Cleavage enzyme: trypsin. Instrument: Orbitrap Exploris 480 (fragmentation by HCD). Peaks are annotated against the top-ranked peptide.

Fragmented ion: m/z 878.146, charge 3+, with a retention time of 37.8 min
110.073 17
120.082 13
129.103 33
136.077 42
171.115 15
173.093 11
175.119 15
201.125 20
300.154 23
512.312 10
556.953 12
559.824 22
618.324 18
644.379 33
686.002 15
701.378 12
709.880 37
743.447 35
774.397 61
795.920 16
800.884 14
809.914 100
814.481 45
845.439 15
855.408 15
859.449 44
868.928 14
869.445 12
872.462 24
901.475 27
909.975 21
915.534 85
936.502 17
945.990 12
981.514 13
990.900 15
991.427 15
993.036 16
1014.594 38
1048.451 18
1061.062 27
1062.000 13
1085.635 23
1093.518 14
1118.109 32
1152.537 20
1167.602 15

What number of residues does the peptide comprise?
Residues: 25.

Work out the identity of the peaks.
immonium H at 110.07; b2 at 171.12; TA internal at 173.09; y1 at 175.12; VT internal at 201.13; b3 at 300.15; b5 at 512.31; b10++ at 559.82; y6 at 644.38; b13++ at 709.88; y7 at 743.45; b14++ at 774.40; b15++ at 809.91; y8 at 814.48; b16++ at 859.45; p-NH3+++ at 872.46; b17-NH3++ at 901.48; b17++ at 909.98; y9 at 915.53; b18-H2O++ at 936.50; y10 at 1014.59; y20++ at 1061.06; y11 at 1085.64

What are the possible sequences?
LGEVLHDRVVGQDEAVTAVADAVLR, 99%